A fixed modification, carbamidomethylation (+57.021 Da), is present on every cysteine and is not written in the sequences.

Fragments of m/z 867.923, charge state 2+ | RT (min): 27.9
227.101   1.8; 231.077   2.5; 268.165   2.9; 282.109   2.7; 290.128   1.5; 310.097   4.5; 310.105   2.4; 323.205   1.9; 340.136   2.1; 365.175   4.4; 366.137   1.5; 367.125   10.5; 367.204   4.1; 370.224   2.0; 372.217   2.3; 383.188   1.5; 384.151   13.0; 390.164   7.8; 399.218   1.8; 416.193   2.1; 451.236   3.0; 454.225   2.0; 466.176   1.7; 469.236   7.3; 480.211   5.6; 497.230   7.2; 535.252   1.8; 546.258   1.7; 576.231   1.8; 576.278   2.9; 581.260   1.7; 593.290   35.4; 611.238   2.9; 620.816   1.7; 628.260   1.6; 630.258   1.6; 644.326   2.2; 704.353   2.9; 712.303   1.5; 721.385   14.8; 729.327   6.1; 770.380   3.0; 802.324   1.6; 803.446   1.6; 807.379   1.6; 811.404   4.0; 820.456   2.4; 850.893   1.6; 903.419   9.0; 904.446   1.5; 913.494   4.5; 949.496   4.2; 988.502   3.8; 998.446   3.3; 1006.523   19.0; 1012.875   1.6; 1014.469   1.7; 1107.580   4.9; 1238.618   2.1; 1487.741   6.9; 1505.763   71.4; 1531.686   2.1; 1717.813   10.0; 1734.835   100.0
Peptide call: DNPGIMTGEVKPEYGK
How sure: 99%
Intensity explained: 77%; Cleavages seen: 11 of 15; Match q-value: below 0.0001; Source protein: K(+)-insensitive pyrophosphate-energized proton pump (hppA, Q9A8J0); Protein positions: 559-574; Protein's organism: Caulobacter vibrioides; Order not shown by the fragments: D1-N2, P3-G4, P12-E13, G15-K16
Annotated peaks: 227.101: int(PE), 268.165: int(PGI), 310.105: b3-NH3, 366.137: b4-H2O, 367.125: b4-NH3, 367.204: y3, 384.151: b4, 390.164: int(PEY), 480.211: b5-NH3, 497.230: b5, 593.290: y5, 611.238: b6-NH3, 704.353: y6-NH3, 712.303: b7-NH3, 721.385: y6, 729.327: b7, 820.456: y7, 949.496: y8, 988.502: y9-H2O, 1006.523: y9, 1014.469: b10, 1107.580: y10, 1238.618: y11, 1487.741: y14-H2O, 1505.763: y14, 1531.686: b14, 1734.835: p

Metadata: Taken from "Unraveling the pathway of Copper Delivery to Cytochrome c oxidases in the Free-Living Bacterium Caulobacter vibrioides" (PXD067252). Sampled organism(s): Caulobacter vibrioides NA1000. Sample conditions: strain: NA1000; material: whole cells. Digestion protease: trypsin. Source instrument: timsTOF Pro.